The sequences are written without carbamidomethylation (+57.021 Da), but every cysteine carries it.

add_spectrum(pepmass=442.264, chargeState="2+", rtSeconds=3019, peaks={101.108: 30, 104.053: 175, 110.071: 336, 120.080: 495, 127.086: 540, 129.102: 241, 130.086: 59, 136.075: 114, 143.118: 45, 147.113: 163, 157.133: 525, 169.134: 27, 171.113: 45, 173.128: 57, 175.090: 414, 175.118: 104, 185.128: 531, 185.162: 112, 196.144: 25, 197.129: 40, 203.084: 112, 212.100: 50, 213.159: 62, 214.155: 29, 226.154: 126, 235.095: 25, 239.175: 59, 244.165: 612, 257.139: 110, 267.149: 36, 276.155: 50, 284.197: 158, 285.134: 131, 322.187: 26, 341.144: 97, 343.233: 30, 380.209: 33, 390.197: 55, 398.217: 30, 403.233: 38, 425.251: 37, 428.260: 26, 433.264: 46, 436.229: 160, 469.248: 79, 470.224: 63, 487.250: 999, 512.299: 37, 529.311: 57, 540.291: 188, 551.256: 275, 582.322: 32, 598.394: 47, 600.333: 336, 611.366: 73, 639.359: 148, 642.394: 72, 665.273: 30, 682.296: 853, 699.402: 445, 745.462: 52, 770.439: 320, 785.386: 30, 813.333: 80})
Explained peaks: 147.113 is y1 +K, 276.155 is y2 +E, 390.197 is y3 +N, 487.250 is y4 +P, 600.333 is y5 +L, 699.402 is y6 +V, 770.439 is y7 +A, 185.128 is b2 +LA, 284.197 is b3 +V, 129.102 is y1-H2O, 130.086 is y1-NH3, 470.224 is y4-NH3, 582.322 is y5-H2O, 157.133 is a2, 433.264 is prec-H2O++, 341.144 is internal PNE, 101.108 is immonium K
Likeliest peptide: LAVLPNEK
Est. probability: 99%
Modifications: none | Molecular formula: C40H70N10O12 | Intensity explained: 40% | Cleavages seen: 7 of 7 | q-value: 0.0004 | Residues whose order the peaks leave open: none
Another precursor seems to contribute: HFLAAVPK (2+, m/z 441.76): 244.165 is y2, 285.134 is b2, 343.233 is y3, 398.217 is b3, 540.291 is b5, 598.394 is y6, 639.359 is b6, 745.462 is y7

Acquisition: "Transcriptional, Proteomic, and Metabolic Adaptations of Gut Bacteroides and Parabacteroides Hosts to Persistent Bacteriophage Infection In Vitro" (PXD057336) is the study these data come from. The study asks how gut Bacteroides and Parabacteroides hosts adapt to persistent phage infection (crAss-like and other phages), allowing phage and host to coexist. Four phage-host pairs were serially co-cultured with phage, or without phage as controls, for 5 days in FAB medium, with 4 biological replicates each. Cell pellets and culture supernatants were collected at mid-log phase on day 5 for proteomics. Proteins were subjected to digestion with trypsin. Instrument: Orbitrap Exploris 480; fragmentation: HCD.